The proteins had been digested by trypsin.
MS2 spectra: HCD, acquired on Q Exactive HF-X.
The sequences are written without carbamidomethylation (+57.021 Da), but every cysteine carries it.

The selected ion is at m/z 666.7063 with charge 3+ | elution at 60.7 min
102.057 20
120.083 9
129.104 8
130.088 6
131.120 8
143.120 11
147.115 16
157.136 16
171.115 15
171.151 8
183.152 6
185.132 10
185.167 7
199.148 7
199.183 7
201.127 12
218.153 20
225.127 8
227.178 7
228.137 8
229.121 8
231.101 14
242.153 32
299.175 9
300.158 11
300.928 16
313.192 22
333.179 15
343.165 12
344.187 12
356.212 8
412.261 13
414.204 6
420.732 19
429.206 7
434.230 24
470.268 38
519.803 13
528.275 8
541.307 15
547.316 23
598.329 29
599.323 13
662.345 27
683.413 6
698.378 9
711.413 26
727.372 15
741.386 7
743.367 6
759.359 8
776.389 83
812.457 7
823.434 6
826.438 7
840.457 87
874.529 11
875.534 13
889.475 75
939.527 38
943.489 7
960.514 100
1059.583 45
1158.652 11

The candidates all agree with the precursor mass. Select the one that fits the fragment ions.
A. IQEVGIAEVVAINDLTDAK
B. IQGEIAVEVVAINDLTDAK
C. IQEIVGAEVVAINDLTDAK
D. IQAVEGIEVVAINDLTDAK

Answer: D

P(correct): 99%
Peaks accounted for:
102.06: immonium E
129.10: y1-H2O
130.09: y1-NH3
143.12: internal AV-CO
147.12: y1
157.14: internal AI-CO
171.12: internal AV
171.15: internal VV-CO
185.13: internal AI
199.15: internal VV
201.13: y2-NH3
218.15: y2
225.13: b2-NH3
228.14: internal IN
229.12: internal VE
242.15: b2
299.18: internal QAV
300.16: internal AVE
313.19: b3
333.18: y3
343.17: internal IND
412.26: b4
414.20: internal AIND
429.21: internal EGIE
434.23: y4
541.31: b5
547.32: y5
598.33: b6
662.35: y6
683.41: a7
711.41: b7
759.36: y7-NH3
776.39: y7
812.46: a8
823.43: b8-NH3
840.46: b8
889.48: y8
939.53: b9
943.49: y9-NH3
960.51: y9
1059.58: y10
1158.65: y11